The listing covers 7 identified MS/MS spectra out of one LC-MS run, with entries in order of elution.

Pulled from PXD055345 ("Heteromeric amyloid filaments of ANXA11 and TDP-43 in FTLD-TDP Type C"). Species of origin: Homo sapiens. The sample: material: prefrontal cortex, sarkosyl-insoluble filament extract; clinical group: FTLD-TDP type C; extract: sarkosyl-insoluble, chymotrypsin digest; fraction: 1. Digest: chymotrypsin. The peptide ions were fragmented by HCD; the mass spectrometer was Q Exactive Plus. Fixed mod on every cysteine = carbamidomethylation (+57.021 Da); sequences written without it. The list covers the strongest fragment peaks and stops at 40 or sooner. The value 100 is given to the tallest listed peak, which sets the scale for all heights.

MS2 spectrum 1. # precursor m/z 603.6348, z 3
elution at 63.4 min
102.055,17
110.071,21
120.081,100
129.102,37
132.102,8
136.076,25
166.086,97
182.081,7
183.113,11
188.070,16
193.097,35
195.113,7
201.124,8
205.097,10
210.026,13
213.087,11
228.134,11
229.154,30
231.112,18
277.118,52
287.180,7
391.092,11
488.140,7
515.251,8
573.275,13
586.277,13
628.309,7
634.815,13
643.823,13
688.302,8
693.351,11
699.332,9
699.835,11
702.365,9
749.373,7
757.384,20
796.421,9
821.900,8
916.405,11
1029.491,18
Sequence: GYSHKDEVIKEVQEF selected as M+1, almost certain
Peaks accounted for:
102.055,17 (immonium E)
110.071,21 (immonium H)
120.081,100 (immonium F)
129.102,37 (?)
132.102,8 (?)
136.076,25 (immonium Y)
166.086,97 (y1)
182.081,7 (?)
183.113,11 (?)
188.070,16 (?)
193.097,35 (a2)
195.113,7 (?)
201.124,8 (?)
205.097,10 (?)
210.026,13 (?)
213.087,11 (?)
228.134,11 (internal VQ)
229.154,30 (?)
231.112,18 (?)
277.118,52 (y2-H2O)
287.180,7 (?)
391.092,11 (?)
488.140,7 (?)
515.251,8 (b9++)
573.275,13 (b5)
586.277,13 (?)
628.309,7 (?)
634.815,13 (b11-H2O++)
643.823,13 (b11++)
688.302,8 (b6)
693.351,11 (b12++)
699.332,9 (?)
699.835,11 (?)
702.365,9 (?)
749.373,7 (?)
757.384,20 (b13++)
796.421,9 (?)
821.900,8 (b14++)
916.405,11 (b8)
1029.491,18 (b9)

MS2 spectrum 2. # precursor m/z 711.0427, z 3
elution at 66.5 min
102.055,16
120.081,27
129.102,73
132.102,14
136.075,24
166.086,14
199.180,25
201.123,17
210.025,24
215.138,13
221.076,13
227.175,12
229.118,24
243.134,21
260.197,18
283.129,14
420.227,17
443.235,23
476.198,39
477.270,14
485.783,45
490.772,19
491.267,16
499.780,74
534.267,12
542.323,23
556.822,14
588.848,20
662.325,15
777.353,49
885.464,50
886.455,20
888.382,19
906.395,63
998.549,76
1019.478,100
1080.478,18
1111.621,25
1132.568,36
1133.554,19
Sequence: KKLEEEQIILEDQNCKL selected as M+1, almost certain
Peaks accounted for:
102.055,16 (immonium E)
120.081,27 (?)
129.102,73 (b2++)
132.102,14 (y1)
136.075,24 (?)
166.086,14 (?)
199.180,25 (internal II-CO)
201.123,17 (?)
210.025,24 (?)
215.138,13 (internal LE-CO)
221.076,13 (?)
227.175,12 (internal II)
229.118,24 (?)
243.134,21 (internal LE)
260.197,18 (y2)
283.129,14 (?)
420.227,17 (y3)
443.235,23 (b7++)
476.198,39 (?)
477.270,14 (?)
485.783,45 (?)
490.772,19 (b8-H2O++)
491.267,16 (b8-NH3++)
499.780,74 (b8++)
534.267,12 (y4)
542.323,23 (?)
556.822,14 (?)
588.848,20 (?)
662.325,15 (y5)
777.353,49 (y6)
885.464,50 (b7)
886.455,20 (?)
888.382,19 (y7-H2O)
906.395,63 (y7)
998.549,76 (b8)
1019.478,100 (y8)
1080.478,18 (?)
1111.621,25 (b9)
1132.568,36 (y9)
1133.554,19 (?)

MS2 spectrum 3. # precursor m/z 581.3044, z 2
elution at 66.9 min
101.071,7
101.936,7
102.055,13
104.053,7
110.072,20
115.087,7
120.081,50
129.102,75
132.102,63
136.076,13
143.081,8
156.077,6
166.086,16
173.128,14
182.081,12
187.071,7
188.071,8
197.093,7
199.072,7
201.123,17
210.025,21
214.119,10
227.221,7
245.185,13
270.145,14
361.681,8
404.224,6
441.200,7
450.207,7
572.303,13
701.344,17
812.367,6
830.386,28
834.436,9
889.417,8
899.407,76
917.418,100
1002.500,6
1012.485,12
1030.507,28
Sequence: KGLGTDEESIL, highly likely; KGLGTDEDTII, less likely
The evidence is split between these peptides.
Peaks accounted for under the best match:
101.071,7 (?)
101.936,7 (?)
102.055,13 (immonium E)
104.053,7 (?)
110.072,20 (?)
115.087,7 (?)
120.081,50 (?)
129.102,75 (?)
132.102,63 (y1)
136.076,13 (?)
143.081,8 (?)
156.077,6 (?)
166.086,16 (?)
173.128,14 (internal SI-CO)
182.081,12 (?)
187.071,7 (?)
188.071,8 (?)
197.093,7 (?)
199.072,7 (?)
201.123,17 (internal SI)
210.025,21 (?)
214.119,10 (?)
227.221,7 (?)
245.185,13 (y2)
270.145,14 (?)
361.681,8 (?)
404.224,6 (?)
441.200,7 (?)
450.207,7 (b9-H2O++)
572.303,13 (b6)
701.344,17 (b7)
812.367,6 (?)
830.386,28 (b8)
834.436,9 (?)
889.417,8 (?)
899.407,76 (b9-H2O)
917.418,100 (b9)
1002.500,6 (?)
1012.485,12 (b10-H2O)
1030.507,28 (b10)

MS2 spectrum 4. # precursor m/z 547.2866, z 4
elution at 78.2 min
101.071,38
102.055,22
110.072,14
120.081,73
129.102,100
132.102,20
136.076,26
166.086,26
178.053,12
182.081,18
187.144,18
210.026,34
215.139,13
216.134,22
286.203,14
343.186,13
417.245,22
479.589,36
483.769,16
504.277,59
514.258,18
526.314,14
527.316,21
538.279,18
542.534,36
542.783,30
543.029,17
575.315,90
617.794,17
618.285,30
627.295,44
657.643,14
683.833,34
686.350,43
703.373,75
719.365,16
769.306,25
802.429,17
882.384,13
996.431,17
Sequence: QQEREDLNKELVQASERL selected as M+1, highly likely
Peaks accounted for:
101.071,38 (a1)
102.055,22 (immonium E)
110.072,14 (?)
120.081,73 (?)
129.102,100 (?)
132.102,20 (y1)
136.076,26 (?)
166.086,26 (?)
178.053,12 (?)
182.081,18 (?)
187.144,18 (?)
210.026,34 (?)
215.139,13 (?)
216.134,22 (?)
286.203,14 (?)
343.186,13 (y6-H2O++)
417.245,22 (y3)
479.589,36 (?)
483.769,16 (?)
504.277,59 (y4)
514.258,18 (internal REDL)
526.314,14 (?)
527.316,21 (?)
538.279,18 (?)
542.534,36 (precursor-H2O++++)
542.783,30 (precursor-NH3++++)
543.029,17 (precursor-NH3++++ 13C)
575.315,90 (y5)
617.794,17 (?)
618.285,30 (?)
627.295,44 (b10-NH3++)
657.643,14 (?)
683.833,34 (b11-NH3++)
686.350,43 (?)
703.373,75 (y6)
719.365,16 (?)
769.306,25 (b6-NH3)
802.429,17 (?)
882.384,13 (?)
996.431,17 (b8-NH3)

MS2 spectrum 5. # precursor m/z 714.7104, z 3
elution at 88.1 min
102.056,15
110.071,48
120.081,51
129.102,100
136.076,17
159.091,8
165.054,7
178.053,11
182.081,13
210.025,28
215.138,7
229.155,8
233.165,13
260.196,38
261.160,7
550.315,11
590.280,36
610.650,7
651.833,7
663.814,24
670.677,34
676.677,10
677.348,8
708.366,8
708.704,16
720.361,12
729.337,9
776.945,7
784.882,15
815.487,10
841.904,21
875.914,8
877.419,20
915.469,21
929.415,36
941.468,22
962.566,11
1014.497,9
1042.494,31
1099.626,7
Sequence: RGMTPGEAEIHFLENAKKL selected as M+1, almost certain
Peaks accounted for:
102.056,15 (immonium E)
110.071,48 (immonium H)
120.081,51 (immonium F)
129.102,100 (?)
136.076,17 (?)
159.091,8 (?)
165.054,7 (?)
178.053,11 (?)
182.081,13 (?)
210.025,28 (?)
215.138,7 (?)
229.155,8 (?)
233.165,13 (internal FL-CO)
260.196,38 (y2)
261.160,7 (internal FL)
550.315,11 (y9++)
590.280,36 (b11++)
610.650,7 (?)
651.833,7 (?)
663.814,24 (b12++)
670.677,34 (?)
676.677,10 (?)
677.348,8 (?)
708.366,8 (precursor-H2O+++)
708.704,16 (precursor-NH3+++)
720.361,12 (b13++)
729.337,9 (b7)
776.945,7 (?)
784.882,15 (b14++)
815.487,10 (y7)
841.904,21 (b15++)
875.914,8 (?)
877.419,20 (b16++)
915.469,21 (?)
929.415,36 (b9)
941.468,22 (b17++)
962.566,11 (y8)
1014.497,9 (a10)
1042.494,31 (b10)
1099.626,7 (y9)

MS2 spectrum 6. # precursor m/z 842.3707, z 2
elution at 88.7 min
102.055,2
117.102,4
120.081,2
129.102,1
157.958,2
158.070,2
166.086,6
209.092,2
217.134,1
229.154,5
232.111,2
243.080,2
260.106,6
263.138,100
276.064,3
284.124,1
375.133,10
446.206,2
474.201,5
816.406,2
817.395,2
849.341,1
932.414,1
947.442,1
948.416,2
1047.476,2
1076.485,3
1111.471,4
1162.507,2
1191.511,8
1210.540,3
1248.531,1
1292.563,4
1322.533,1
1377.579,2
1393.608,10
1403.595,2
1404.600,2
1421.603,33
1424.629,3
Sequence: VCDVVSRMEDTEPF, almost certain
Peaks accounted for:
102.055,2 (immonium E)
117.102,4 (?)
120.081,2 (immonium F)
129.102,1 (?)
157.958,2 (?)
158.070,2 (?)
166.086,6 (y1)
209.092,2 (?)
217.134,1 (?)
229.154,5 (?)
232.111,2 (a2)
243.080,2 (?)
260.106,6 (b2)
263.138,100 (y2)
276.064,3 (internal CD)
284.124,1 (?)
375.133,10 (b3)
446.206,2 (a4)
474.201,5 (b4)
816.406,2 (b7)
817.395,2 (?)
849.341,1 (?)
932.414,1 (?)
947.442,1 (b8)
948.416,2 (?)
1047.476,2 (?)
1076.485,3 (b9)
1111.471,4 (y9)
1162.507,2 (?)
1191.511,8 (b10)
1210.540,3 (y10)
1248.531,1 (?)
1292.563,4 (b11)
1322.533,1 (?)
1377.579,2 (?)
1393.608,10 (a12)
1403.595,2 (b12-H2O)
1404.600,2 (b12-H2O 13C)
1421.603,33 (b12)
1424.629,3 (y12)

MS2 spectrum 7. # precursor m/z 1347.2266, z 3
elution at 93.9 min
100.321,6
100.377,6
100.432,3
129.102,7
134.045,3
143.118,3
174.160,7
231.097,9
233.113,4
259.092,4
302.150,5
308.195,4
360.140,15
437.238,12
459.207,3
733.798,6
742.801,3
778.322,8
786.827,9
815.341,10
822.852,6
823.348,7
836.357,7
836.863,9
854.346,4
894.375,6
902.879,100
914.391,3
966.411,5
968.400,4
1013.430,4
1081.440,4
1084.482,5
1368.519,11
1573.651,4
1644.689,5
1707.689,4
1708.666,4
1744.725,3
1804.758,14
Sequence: GLGIDEDDPTADDTSAAVTEEMPPLEGDDDTSRMEEVD selected as M+2, highly likely
Peaks accounted for:
100.321,6 (?)
100.377,6 (?)
100.432,3 (?)
129.102,7 (?)
134.045,3 (y1)
143.118,3 (a2)
174.160,7 (?)
231.097,9 (internal TE)
233.113,4 (y2)
259.092,4 (internal EE)
302.150,5 (?)
308.195,4 (internal PPL)
360.140,15 (internal TEE)
437.238,12 (internal PPLE)
459.207,3 (internal VTEE)
733.798,6 (?)
742.801,3 (?)
778.322,8 (?)
786.827,9 (?)
815.341,10 (b8)
822.852,6 (?)
823.348,7 (?)
836.357,7 (?)
836.863,9 (?)
854.346,4 (y15++)
894.375,6 (b9-H2O)
902.879,100 (y16++)
914.391,3 (?)
966.411,5 (y8)
968.400,4 (y17++)
1013.430,4 (b10)
1081.440,4 (y9)
1084.482,5 (b11)
1368.519,11 (y12)
1573.651,4 (b16)
1644.689,5 (b17)
1707.689,4 (y15)
1708.666,4 (?)
1744.725,3 (?)
1804.758,14 (y16)